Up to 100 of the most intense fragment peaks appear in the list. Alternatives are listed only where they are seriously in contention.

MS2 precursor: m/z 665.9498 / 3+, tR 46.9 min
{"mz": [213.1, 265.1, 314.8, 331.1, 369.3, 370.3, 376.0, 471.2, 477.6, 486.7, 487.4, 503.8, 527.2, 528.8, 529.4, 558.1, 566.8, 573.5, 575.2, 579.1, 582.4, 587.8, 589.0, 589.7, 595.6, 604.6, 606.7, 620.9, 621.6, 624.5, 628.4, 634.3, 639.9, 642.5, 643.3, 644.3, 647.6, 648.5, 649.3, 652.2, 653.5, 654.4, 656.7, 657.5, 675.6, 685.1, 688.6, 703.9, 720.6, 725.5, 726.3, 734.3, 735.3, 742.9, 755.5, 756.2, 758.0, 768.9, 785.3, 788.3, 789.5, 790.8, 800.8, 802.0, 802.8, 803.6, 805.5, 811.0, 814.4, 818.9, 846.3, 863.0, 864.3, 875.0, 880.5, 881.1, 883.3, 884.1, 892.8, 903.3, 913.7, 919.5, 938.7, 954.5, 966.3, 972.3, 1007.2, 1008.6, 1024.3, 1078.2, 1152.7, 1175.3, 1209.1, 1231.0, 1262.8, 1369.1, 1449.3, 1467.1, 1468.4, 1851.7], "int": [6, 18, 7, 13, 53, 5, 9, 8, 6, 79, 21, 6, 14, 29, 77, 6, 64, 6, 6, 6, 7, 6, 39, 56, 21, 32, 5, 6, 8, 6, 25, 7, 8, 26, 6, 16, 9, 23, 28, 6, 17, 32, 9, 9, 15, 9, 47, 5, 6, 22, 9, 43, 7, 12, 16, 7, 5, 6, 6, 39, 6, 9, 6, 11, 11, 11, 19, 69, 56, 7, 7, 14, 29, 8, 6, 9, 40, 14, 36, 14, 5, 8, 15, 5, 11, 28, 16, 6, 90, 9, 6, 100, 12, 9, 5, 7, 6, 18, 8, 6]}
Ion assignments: 213.1 -> b2 | 265.1 -> y4++ | 314.8 -> y5++ | 369.3 -> y3 | 370.3 -> y3 iso1 | 376.0 -> b3 | 486.7 -> y8++ | 503.8 -> b9-H2O++ | 529.4 -> y4 | 566.8 -> y9++ | 604.6 -> b11++ | 624.5 -> y10++ | 628.4 -> y5 | 634.3 -> a6 | 644.3 -> b6-H2O | 675.6 -> b12-H2O++ | 685.1 -> b12++ | 734.3 -> b13++ | 788.3 -> y6 | 789.5 -> y6 iso1 | 802.0 -> y14-H2O++ | 805.5 -> b14-H2O++ | 811.0 -> y14++ | 814.4 -> b14++ | 846.3 -> b8-H2O | 863.0 -> b15++ | 864.3 -> b8 | 883.3 -> y15-H2O++ | 892.8 -> y15++ | 972.3 -> y8 | 1024.3 -> b9
Proposed sequence: LVYN(deam)GNSDC(cam)PSC(cam)VC(cam)PPR, tentative, 60%; alternatively LVYNGN(deam)SDC(cam)PSC(cam)VC(cam)PPR, speculative, 30%
Localization is not certain.
Source protein: Spider venom protein (NPIL_275751, A0A8X6U5C5); Species: Nephila pilipes

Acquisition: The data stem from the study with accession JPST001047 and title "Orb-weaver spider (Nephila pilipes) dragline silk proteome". The sample was sourced from Nephila pilipes. Conditions of this sample: material: dragline silk. The peptides result from digestion with trypsin. Instrument: LTQ Orbitrap. MS2 resolution: low (0.5 m/z tolerance).